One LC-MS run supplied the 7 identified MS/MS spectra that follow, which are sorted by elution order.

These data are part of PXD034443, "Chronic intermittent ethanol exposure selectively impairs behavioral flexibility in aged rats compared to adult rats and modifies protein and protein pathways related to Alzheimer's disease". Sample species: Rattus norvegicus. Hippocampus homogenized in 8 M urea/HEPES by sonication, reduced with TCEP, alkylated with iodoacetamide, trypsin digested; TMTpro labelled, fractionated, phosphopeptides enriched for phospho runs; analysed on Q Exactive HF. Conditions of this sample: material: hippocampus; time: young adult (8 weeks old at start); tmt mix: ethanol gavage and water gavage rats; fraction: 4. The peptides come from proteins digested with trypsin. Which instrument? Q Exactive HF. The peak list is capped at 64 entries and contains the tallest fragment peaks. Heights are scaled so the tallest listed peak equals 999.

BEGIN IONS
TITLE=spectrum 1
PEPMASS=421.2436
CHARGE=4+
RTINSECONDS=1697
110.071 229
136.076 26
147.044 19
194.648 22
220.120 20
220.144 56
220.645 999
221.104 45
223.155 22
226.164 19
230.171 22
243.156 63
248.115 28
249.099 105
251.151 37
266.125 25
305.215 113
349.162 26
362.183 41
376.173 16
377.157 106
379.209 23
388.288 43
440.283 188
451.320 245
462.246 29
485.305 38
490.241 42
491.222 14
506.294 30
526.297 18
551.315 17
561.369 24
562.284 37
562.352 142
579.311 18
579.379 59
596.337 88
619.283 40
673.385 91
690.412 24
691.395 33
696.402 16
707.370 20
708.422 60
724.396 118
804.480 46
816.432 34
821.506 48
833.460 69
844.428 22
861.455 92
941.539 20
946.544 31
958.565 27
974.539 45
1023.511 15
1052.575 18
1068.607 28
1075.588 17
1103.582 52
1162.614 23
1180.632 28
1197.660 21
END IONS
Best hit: (tmtpro)-YQQHLEQK(tmtpro) (prob. 99%)
Theoretical neutral mass: 1680.9444 Da; Precursor mass error: +0.5 ppm; Share of listed intensity explained: 50%; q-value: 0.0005; Organism: Rattus norvegicus; Stretches of unproven order: Y1-Q2
Marked peaks: 110.071 = Imm-H, 136.076 = Imm-Y, 223.155 = internal-HL-CO, 226.164 = y1++, 251.151 = internal-HL, 266.125 = internal-QH, 305.215 = whole tag, 379.209 = internal-QHL, 440.283 = a1, 451.320 = y1, 561.369 = y2-H2O, 562.352 = y2-NH3, 579.311 = b2-NH3, 579.379 = y2, 596.337 = b2, 690.412 = y3-H2O, 691.395 = y3-NH3, 696.402 = a3, 707.370 = b3-NH3, 708.422 = y3, 724.396 = b3, 804.480 = y4-NH3, 821.506 = y4, 833.460 = a4, 844.428 = b4-NH3, 861.455 = b4, 941.539 = y5-NH3, 946.544 = a5, 958.565 = y5, 974.539 = b5, 1068.607 = y6-H2O, 1075.588 = a6, 1103.582 = b6, 1197.660 = y7-NH3

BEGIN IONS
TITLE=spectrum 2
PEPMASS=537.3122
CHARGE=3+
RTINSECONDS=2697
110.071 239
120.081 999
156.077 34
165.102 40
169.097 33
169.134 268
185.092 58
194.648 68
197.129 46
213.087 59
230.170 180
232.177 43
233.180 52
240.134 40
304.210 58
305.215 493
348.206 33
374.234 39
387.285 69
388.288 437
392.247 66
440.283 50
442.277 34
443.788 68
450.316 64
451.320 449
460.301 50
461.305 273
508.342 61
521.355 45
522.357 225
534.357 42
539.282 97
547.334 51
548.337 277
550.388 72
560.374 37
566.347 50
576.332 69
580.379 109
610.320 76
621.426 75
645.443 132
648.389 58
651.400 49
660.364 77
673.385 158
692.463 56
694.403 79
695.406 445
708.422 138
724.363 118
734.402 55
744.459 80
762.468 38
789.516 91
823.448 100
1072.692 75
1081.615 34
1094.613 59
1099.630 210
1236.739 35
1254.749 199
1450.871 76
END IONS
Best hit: (tmtpro)-SM(ox)ANPPAAVK(tmtpro) (prob. 90%)
Theoretical neutral mass: 1608.9155 Da; Precursor mass error: -0.4 ppm; Share of listed intensity explained: 22%; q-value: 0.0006; Stretches of unproven order: none
Marked peaks: 305.215 = whole tag, 392.247 = b1, 443.788 = y6++, 451.320 = y1, 539.282 = b2, 550.388 = y2, 610.320 = b3, 621.426 = y3, 660.364 = b4-CH4SO, 692.463 = y4, 724.363 = b4, 789.516 = y5

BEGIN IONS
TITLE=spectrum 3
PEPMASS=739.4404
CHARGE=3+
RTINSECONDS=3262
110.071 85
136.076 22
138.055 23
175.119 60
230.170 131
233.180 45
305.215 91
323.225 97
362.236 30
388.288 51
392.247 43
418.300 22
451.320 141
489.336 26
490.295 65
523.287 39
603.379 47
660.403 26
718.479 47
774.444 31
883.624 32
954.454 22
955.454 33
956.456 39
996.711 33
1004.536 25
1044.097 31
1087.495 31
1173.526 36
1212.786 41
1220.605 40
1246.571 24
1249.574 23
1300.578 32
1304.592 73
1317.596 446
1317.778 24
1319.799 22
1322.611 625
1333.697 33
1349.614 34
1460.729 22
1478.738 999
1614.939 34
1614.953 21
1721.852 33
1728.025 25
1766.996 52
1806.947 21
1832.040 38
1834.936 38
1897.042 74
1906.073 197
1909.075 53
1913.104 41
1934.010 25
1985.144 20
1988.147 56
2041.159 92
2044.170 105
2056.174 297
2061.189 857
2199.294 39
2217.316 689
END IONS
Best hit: (tmtpro)-GQIGNTESELK(tmtpro)K(tmtpro) (prob. 90%)
Theoretical neutral mass: 2215.2994 Da; Precursor mass error: -0.0 ppm; Share of listed intensity explained: 10%; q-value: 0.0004; Organism: Rattus norvegicus; Stretches of unproven order: T6-E7, S8-E9
Marked peaks: 305.215 = whole tag, 362.236 = b1, 451.320 = y1, 490.295 = b2, 603.379 = b3, 660.403 = b4, 774.444 = b5, 883.624 = y2, 996.711 = y3, 1004.536 = b7, 1212.786 = y5, 1220.605 = b9, 1333.697 = b10

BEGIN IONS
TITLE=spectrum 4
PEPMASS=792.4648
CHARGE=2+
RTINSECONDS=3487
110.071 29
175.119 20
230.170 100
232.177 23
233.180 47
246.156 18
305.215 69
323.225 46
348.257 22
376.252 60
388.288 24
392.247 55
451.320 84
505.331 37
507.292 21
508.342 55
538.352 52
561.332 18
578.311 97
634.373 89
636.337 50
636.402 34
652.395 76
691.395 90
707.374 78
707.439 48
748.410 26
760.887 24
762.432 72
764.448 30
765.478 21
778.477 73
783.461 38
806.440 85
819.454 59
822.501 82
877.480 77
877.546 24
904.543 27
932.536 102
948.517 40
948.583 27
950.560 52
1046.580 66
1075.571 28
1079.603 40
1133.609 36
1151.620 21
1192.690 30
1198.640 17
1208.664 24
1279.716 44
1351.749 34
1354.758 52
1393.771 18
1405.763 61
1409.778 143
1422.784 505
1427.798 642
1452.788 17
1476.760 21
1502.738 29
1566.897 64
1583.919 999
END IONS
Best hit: (tmtpro)-SLEQGLNSK(tmtpro) (prob. 99%)
Theoretical neutral mass: 1582.9176 Da; Precursor mass error: -1.6 ppm; Share of listed intensity explained: 41%; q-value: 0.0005; Organism: Rattus norvegicus; Stretches of unproven order: none
Marked peaks: 305.215 = whole tag, 392.247 = b1, 451.320 = y1, 505.331 = b2, 538.352 = y2, 634.373 = b3, 652.395 = y3, 762.432 = b4, 765.478 = y4, 783.461 = prec-H2O++, 819.454 = b5, 822.501 = y5, 904.543 = a6, 932.536 = b6, 950.560 = y6, 1046.580 = b7, 1079.603 = y7, 1133.609 = b8, 1192.690 = y8, 1583.919 = prec

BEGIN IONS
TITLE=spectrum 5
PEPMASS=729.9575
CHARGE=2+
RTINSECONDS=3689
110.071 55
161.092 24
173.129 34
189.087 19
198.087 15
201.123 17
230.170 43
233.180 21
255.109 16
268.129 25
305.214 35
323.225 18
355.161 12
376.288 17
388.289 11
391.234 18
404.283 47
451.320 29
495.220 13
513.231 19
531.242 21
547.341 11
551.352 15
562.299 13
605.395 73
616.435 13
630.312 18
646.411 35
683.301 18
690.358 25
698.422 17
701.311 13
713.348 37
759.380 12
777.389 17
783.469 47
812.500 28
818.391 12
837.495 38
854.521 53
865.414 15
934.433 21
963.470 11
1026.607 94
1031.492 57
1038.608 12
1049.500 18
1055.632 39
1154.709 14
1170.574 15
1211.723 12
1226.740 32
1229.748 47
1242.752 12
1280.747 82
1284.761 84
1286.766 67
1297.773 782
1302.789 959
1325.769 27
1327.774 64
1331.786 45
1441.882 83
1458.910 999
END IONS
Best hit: (tmtpro)-VFFRPGK(tmtpro) (prob. 90%)
Theoretical neutral mass: 1457.9004 Da; Precursor mass error: +0.0 ppm; Share of listed intensity explained: 30%; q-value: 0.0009; Stretches of unproven order: P5-G6
Marked peaks: 305.214 = whole tag, 376.288 = a1, 404.283 = b1, 451.320 = y1, 551.352 = b2, 605.395 = y3, 698.422 = b3, 837.495 = b4-NH3, 854.521 = b4, 1038.608 = y6-NH3, 1055.632 = y6, 1458.910 = prec

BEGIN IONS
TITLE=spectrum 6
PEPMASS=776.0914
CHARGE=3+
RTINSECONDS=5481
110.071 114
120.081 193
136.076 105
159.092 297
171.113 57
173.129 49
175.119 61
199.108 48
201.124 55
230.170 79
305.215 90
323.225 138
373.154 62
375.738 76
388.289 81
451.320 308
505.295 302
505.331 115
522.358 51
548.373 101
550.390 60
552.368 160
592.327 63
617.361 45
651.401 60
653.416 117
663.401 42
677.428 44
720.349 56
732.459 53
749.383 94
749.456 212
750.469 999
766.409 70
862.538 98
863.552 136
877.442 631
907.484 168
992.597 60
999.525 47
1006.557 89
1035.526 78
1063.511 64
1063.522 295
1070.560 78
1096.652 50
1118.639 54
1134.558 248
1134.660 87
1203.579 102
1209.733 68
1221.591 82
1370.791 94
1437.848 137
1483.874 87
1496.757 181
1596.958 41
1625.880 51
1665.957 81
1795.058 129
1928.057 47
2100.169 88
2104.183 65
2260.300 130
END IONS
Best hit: (tmtpro)-AEPM(ox)QWASLELPTTK(tmtpro) (prob. 99%)
Theoretical neutral mass: 2325.2536 Da; Precursor mass error: -0.5 ppm; Share of listed intensity explained: 56%; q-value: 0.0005; Organism: Rattus norvegicus; Stretches of unproven order: A1-E2, P3-M4
Marked peaks: 159.092 = Imm-W, 171.113 = internal-PT-CO, 173.129 = internal-SL-CO, 199.108 = internal-PT, 201.124 = internal-SL, 305.215 = whole tag, 373.154 = internal-PM(ox)Q, 375.738 = y4++, 451.320 = y1, 505.295 = b2, 552.368 = y2, 653.416 = y3, 732.459 = y4-H2O, 749.383 = b4, 750.469 = y4, 863.552 = y5, 877.442 = b5, 992.597 = y6, 999.525 = b6-CH4SO, 1035.526 = a6, 1063.522 = b6, 1070.560 = b7-CH4SO, 1134.558 = b7, 1203.579 = b8-H2O, 1221.591 = b8
Apparently also in the isolation window: (tmtpro)-ESAPFAVIGSNTVVEAK(tmtpro), 3+, precursor 776.44. Ions: 522.358 = y2, 592.327 = b3, 651.401 = y3, 907.484 = b6, 1006.557 = b7

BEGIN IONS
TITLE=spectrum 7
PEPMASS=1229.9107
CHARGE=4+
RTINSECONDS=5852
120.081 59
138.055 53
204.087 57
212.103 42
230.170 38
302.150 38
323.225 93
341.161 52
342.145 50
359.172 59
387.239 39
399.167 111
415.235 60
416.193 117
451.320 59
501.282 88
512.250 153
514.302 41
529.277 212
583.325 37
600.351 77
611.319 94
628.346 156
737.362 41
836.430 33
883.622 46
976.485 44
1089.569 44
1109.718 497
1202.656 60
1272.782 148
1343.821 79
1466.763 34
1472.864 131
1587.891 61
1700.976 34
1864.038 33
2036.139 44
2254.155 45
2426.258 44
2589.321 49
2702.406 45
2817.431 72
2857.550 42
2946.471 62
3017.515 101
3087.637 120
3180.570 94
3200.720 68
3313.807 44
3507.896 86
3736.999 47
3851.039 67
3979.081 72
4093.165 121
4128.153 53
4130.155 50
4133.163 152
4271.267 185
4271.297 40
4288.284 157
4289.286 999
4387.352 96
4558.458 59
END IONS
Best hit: (tmtpro)-NPFGLVPVLENTQGHLITESVITC(cam)EYLDEAYPEK(tmtpro)K(tmtpro) (prob. 90%)
Theoretical neutral mass: 4915.6139 Da; Precursor mass error: -0.0 ppm; Share of listed intensity explained: 20%; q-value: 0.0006; Organism: Rattus norvegicus; Stretches of unproven order: N1-I22, T23-E25, P32-E33
Marked peaks: 120.081 = Imm-F, 451.320 = y1, 883.622 = y2, 1109.718 = y4, 1272.782 = y5, 1343.821 = y6, 1472.864 = y7, 1587.891 = y8, 1700.976 = y9, 1864.038 = y10, 2254.155 = y13